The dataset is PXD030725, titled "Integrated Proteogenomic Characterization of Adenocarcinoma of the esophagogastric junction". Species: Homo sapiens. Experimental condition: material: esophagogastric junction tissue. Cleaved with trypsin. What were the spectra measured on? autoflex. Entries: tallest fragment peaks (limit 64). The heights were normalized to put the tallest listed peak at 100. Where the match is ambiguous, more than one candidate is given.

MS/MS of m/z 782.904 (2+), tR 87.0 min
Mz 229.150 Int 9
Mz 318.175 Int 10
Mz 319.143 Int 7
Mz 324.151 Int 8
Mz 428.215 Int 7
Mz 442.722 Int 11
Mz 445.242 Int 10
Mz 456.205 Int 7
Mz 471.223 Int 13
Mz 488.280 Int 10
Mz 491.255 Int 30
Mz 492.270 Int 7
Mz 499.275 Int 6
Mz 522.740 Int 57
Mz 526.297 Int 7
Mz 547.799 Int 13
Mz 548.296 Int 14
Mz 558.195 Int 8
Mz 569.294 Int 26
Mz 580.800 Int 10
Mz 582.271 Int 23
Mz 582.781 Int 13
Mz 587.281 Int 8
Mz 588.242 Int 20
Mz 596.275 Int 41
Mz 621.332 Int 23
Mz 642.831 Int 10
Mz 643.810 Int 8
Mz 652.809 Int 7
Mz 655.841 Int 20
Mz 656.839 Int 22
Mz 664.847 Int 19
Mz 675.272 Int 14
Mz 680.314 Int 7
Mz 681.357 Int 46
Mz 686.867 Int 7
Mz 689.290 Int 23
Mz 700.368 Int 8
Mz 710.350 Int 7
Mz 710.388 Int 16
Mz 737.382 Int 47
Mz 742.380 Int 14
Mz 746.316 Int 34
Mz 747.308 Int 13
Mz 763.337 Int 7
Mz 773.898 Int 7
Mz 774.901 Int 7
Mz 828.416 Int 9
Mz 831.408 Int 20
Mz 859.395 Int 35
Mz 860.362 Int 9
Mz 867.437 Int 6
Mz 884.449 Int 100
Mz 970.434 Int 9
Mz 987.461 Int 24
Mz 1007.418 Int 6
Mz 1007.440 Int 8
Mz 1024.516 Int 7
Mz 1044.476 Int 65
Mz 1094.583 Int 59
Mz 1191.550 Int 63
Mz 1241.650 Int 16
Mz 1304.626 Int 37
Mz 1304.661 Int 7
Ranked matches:
1. KPDDLPAFPLFSAF 99%
Chemical formula: C77H109N15O20; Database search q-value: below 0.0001; Protein match: Choline transporter-like protein 2 (SLC44A2, Q8IWA5); Cleavage: one end was not made by the enzyme
Identified fragments: y3 +SAF = 324.151; y4 +F = 471.223; y6 +PL = 681.357; y7 +F = 828.416; b4 = 456.205; b5 +L = 569.294; b7 +PA = 737.382; b8 +F = 884.449; b8++ = 442.722; b9++ +P = 491.255; b10 +L = 1094.583; b10++ = 547.799; b11 +F = 1241.650; b11++ = 621.332; b12++ +S = 664.847; b13++ +A = 700.368; b8-NH3 = 867.437; b12-H2O++ = 655.841; a4 = 428.215; precursor-H2O++ = 773.898; internal-PLFS = 445.242; b10++ iso1 = 548.296